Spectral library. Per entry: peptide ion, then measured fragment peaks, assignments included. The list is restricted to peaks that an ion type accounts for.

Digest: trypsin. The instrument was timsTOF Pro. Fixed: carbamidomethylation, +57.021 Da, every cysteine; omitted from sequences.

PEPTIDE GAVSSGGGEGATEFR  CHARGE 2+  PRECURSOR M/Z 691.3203
<pre>
274.138	59 internal VSS
322.184	134 y2
552.274	246 y4
568.744	67 y12-H2O++
623.312	95 y5
680.329	708 y6
682.792	60 prec-NH3++
866.399	374 y8
923.413	238 y9
931.405	107 b12
980.441	870 y10
1049.461	74 y11-H2O
1067.473	406 y11
1154.511	1000 y12
</pre>
Confidence: firm

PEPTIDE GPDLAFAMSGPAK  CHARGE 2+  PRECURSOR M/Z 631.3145
<pre>
270.107	393 b3
355.194	334 y4-NH3
372.223	674 y4
459.254	283 y5
661.330	350 y7
808.404	1000 y8
879.430	896 y9
</pre>
Confidence: firm

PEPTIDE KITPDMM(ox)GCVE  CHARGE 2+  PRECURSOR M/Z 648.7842
<pre>
343.233	322 b3
491.158	231 internal PDMM(ox)
555.311	436 b5
611.213	173 y5
668.340	123 b6-H2O
686.352	548 b6
708.211	433 internal PDMM(ox)GC
769.388	99 b7-CH4SO
833.386	545 b7
890.339	94 y8-CH4SO
890.405	577 b8
954.337	408 y8
986.437	279 b9-CH4SO
1022.439	176 a9
1050.438	1000 b9
1085.510	100 b10-CH4SO
1149.505	103 b10
</pre>
Confidence: firm